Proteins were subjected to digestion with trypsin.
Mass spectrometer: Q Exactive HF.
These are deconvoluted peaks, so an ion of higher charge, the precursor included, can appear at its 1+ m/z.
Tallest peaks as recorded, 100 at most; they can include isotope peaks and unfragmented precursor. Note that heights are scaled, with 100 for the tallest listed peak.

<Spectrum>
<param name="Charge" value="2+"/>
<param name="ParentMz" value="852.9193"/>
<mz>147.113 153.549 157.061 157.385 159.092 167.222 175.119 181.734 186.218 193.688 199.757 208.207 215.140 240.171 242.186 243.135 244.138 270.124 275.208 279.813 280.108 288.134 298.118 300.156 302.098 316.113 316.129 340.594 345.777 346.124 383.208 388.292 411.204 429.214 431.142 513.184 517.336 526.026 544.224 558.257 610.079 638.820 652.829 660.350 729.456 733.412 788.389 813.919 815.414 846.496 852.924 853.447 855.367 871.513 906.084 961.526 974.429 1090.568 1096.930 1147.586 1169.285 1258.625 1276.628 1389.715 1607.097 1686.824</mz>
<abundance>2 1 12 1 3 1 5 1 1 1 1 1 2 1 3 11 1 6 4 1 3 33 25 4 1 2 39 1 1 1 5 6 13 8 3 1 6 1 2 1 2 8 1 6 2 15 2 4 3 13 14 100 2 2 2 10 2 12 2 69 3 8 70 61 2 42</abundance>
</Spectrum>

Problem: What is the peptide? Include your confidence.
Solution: EWLEGEDLSEELKK - firm, 99%

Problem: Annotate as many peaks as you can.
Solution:
mz,ion
147.113,y1
159.092,immonium W
215.140,int LE-CO
242.186,int LK
243.135,int LE
244.138,int LE isotope
275.208,y2
288.134,a2
298.118,b2-H2O
300.156,int LEG
302.098,int GED
316.113,int EGE
316.129,b2
346.124,int SEE
388.292,y3
411.204,b3-H2O
429.214,b3
431.142,int EGED
517.336,y4
558.257,b4
638.820,y11(2+)
733.412,y6
846.496,y7
852.924,precursor(2+)
961.526,y8
1090.568,y9
1147.586,y10
1258.625,y11-H2O
1276.628,y11
1389.715,y12

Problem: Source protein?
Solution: Cytoskeleton-associated protein 5 (Ckap5, A2AGT5), residues 976 to 989.